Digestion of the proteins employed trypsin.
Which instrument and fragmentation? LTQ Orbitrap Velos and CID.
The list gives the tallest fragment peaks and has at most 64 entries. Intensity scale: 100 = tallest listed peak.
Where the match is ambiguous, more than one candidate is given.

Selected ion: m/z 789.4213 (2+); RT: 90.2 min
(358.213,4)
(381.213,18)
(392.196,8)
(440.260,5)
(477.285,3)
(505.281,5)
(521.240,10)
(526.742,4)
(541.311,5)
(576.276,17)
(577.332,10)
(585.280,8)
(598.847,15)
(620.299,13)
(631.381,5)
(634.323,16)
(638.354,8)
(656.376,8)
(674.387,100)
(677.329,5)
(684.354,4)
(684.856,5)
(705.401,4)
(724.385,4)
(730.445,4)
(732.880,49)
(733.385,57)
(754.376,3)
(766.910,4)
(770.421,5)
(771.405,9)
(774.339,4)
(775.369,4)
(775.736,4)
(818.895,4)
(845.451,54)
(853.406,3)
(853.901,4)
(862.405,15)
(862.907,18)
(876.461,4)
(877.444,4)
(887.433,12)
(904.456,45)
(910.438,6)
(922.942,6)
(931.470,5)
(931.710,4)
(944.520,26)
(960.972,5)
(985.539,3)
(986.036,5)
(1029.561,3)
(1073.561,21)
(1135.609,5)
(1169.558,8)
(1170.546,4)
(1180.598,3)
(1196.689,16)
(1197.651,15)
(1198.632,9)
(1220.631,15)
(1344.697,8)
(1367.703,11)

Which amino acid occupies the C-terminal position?
K (lysine).

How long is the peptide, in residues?
Peptide length = 14 residues.

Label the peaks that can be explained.
- 381.21: y3 +FSK
- 577.33: y5 +PV
- 674.39: y6 +P
- 845.45: y8 +GN
- 944.52: y9 +V
- 1073.56: y10 +Q(deam)
- 1220.63: y11 +F
- 1367.70: y12 +F
- 684.35: y12^2+
- 732.88: y13^2+ +P
- 358.21: b3 +IPF
- 505.28: b4 +F
- 634.32: b5 +Q(deam)
- 733.39: b6 +V
- 904.46: b8 +GN
- 1344.70: b12
- 656.38: y6-H2O
- 770.42: y7-H2O
- 771.41: y7-NH3
- 887.43: b8-NH3
- 1180.60: b11-NH3
- 477.29: a4
- 705.40: a6
- 876.46: a8
- 392.20: int(PFF)
- 521.24: int(PFFQ(deam))
- 677.33: int(PFFQ(deam)VG)
- 684.86: y12^2+ isotope

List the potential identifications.
1) IPFFQ(deam)VGNPPVFSK - 99%

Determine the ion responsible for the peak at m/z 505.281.
The ion observed at m/z 505.281 is b4. It represents the first 4 residues (IPFF), charge 1+.

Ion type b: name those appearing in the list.
b3, b4, b5, b6, b8 and b12.